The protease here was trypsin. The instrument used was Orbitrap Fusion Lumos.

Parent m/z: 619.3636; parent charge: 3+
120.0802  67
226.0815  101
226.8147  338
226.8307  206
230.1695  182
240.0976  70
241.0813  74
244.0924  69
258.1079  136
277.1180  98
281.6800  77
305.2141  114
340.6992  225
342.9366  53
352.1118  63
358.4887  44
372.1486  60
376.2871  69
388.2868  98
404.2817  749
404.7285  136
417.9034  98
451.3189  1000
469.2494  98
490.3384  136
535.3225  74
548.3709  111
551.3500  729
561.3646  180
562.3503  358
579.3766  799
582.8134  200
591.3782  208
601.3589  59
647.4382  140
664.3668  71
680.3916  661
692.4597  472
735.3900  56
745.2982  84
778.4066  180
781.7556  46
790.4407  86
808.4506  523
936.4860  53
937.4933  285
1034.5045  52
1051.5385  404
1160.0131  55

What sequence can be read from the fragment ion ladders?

For the precursor at m/z 619.3636 in charge state 3+, the neutral mass is 1855.069 Da.

We read the y series from the C-terminus, starting from water plus a proton (19.018):
y1 451.3189: +432.3011 = K(+304.21)
y2 579.3766: +128.0577 = Q
y3 692.4597: +113.0831 = L/I
The whole peptide (MH+) lies 1163.62 above the last y ion, matching a gap of unknown composition

b series (read from the N-terminus; start 1.007, a proton):
b1 404.2817: +403.2744 = V with the terminal +304.21
b2 551.3500: +147.0683 = F
b3 680.3916: +129.0416 = E
b4 808.4506: +128.0590 = Q
b5 937.4933: +129.0427 = E
b6 1051.5385: +114.0452 = N

Across the two ladders, b 1051.5385 to the complement of y 692.4597: 113.09 = L/I

The peptide assignment is (+304.21)-VFEQENLLQK(+304.21), for which the calculated mass is 1855.070 Da. The steps do not tell L from I, so the letters chosen there are not shown by the ladders.

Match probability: 0.99
Fragment assignments: 451.3189: y1 | 579.3766: y2 | 692.4597: y3 | 404.2817: b1 | 551.3500: b2 | 680.3916: b3 | 808.4506: b4 | 937.4933: b5 | 1051.5385: b6 | 561.3646: y2-H2O | 562.3503: y2-NH3 | 281.6800: y2-NH3++ | 790.4407: b4-H2O | 1034.5045: b6-NH3 | 376.2871: a1 | 226.0815: EN-H2O internal | 240.0976: EQ-H2O internal | 244.0924: EN internal | 258.1079: EQ internal | 277.1180: FE internal | 372.1486: QEN internal | 120.0802: immonium F | 305.2141: whole tag